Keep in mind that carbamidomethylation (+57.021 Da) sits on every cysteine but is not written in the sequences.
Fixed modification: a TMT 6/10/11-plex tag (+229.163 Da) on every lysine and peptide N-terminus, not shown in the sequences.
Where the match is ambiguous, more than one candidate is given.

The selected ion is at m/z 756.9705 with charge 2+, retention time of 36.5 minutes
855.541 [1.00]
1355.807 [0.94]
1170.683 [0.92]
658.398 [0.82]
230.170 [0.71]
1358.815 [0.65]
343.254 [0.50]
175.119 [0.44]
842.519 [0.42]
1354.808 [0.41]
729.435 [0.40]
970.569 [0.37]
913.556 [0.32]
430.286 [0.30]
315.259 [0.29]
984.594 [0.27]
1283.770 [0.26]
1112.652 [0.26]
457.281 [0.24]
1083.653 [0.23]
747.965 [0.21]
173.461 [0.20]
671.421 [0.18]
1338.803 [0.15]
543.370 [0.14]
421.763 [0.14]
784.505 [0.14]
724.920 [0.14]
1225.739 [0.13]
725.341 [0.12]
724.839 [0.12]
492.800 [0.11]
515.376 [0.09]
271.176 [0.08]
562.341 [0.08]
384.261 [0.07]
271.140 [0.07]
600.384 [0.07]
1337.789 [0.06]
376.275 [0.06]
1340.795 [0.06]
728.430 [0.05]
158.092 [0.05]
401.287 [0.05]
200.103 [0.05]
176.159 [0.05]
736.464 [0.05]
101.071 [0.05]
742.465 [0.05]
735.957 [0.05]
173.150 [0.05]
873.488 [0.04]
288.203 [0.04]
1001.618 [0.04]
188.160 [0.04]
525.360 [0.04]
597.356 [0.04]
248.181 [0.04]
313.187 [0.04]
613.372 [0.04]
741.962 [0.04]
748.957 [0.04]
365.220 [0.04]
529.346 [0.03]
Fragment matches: 175.119: y1 | 288.203: y2 | 401.287: y3 | 529.346: y4 | 600.384: y5 | 671.421: y6 | 784.505: y7 | 855.541: y8 | 970.569: y9 | 1083.653: y10 | 1170.683: y11 | 343.254: b1 | 430.286: b2 | 543.370: b3 | 658.398: b4 | 729.435: b5 | 842.519: b6 | 913.556: b7 | 984.594: b8 | 1112.652: b9 | 1225.739: b10 | 158.092: y1-NH3 | 271.176: y2-NH3 | 384.261: y3-NH3 | 525.360: b3-H2O | 315.259: a1 | 515.376: a3 | 747.965: parent-H2O(2+) | 200.103: int AQ | 271.140: int AAQ | 313.187: int AQL | 101.071: immonium Q | 230.170: intact tag
First choice: LSIDAIAAQLLR
Match confidence: secure
Alternatives: none found
Modifications: only the fixed ones | Elemental formula: C65[13C]4H122N17[15N]O19 | Theoretical neutral mass: 1511.9238 Da | Error: +1.7 ppm | Cleavages seen: 11 of 11 | Source protein: RAB11-binding protein RELCH (RELCH, Q9P260) | Location: 92-103 | Species: Homo sapiens | Stretches of unproven order: none

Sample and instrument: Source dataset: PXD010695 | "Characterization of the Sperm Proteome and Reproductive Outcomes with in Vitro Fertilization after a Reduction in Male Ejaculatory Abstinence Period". The sample derives from Homo sapiens. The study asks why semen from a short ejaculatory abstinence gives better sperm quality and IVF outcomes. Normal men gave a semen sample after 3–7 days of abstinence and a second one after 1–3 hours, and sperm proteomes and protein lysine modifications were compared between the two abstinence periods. Sample conditions: material: sperm from semen; clinical group: normal. The enzyme used for digestion was trypsin. These are HCD spectra acquired on Orbitrap Fusion.